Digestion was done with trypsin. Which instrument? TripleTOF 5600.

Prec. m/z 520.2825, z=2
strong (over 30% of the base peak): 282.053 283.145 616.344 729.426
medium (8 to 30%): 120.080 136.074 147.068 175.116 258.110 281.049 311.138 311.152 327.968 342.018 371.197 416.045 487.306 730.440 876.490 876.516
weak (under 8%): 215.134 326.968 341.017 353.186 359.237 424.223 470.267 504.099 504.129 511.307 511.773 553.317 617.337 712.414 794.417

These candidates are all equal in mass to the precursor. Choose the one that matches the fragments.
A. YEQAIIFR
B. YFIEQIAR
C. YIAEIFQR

Option B: YFIEQIAR. Per candidate, the matched b and y ions number 2 for A, 9 for B and 2 for C.

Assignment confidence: very high, 99%
Ion assignments:
175.116  y1
359.237  y3
487.306  y4
616.344  y5
729.426  y6
876.490  y7
311.138  b2
424.223  b3
794.417  b6
470.267  y4-NH3
283.145  a2
511.773  parent-NH3(2+)
258.110  internal EQ
120.080  immonium F
136.074  immonium Y